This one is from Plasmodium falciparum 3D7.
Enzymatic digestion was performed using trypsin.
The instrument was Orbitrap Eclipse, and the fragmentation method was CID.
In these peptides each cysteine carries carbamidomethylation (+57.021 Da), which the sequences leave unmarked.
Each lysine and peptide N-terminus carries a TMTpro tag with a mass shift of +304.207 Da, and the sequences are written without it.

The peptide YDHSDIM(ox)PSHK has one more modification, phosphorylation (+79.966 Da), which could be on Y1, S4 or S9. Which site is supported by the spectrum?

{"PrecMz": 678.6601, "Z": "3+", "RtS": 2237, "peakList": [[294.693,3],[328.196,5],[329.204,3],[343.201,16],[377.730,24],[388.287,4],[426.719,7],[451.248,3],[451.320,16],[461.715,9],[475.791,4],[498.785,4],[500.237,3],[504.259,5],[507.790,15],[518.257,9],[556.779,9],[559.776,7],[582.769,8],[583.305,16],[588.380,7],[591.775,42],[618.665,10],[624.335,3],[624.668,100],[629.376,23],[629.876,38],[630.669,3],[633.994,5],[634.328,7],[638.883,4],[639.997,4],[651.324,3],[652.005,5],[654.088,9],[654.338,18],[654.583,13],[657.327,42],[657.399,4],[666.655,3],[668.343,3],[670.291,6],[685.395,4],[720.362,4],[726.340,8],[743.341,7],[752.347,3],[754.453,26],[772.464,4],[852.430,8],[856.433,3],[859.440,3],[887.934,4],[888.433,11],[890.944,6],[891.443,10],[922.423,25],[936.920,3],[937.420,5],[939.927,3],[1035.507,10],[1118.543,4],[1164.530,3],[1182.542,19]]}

Site: S9. Peptide: YDHSDIM(ox)PS(ph)HK. Ion(s) b7^2 at 591.775, b5 at 922.423 and b7 at 1182.542: match for S9, no match for S4. The ions b7^2 at 591.775, b5 at 922.423 and b7 at 1182.542 fit S9 and not Y1.

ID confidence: 0.99
Peak assignments: y1 = 451.320, y2 = 588.380, y2^2 = 294.693, y4 = 852.430, y4^2 = 426.719, y5^2 = 500.237, y6^2 = 556.779, y9^2 = 726.340, b2 = 583.305, b3 = 720.362, b5 = 922.423, b5^2 = 461.715, b6 = 1035.507, b6^2 = 518.257, b7 = 1182.542, b7^2 = 591.775, y3-H3PO4 = 657.399, y3-H3PO4^2 = 329.204, y4-H3PO4 = 754.453, y4-H3PO4^2 = 377.730, y5-H3PO4^2 = 451.248, y6-H3PO4^2 = 507.790, b7-CH4SO = 1118.543, b7-H2O = 1164.530, b7-H2O^2 = 582.769, b10-H3PO4^2 = 743.341, p-CH4SO^3 = 657.327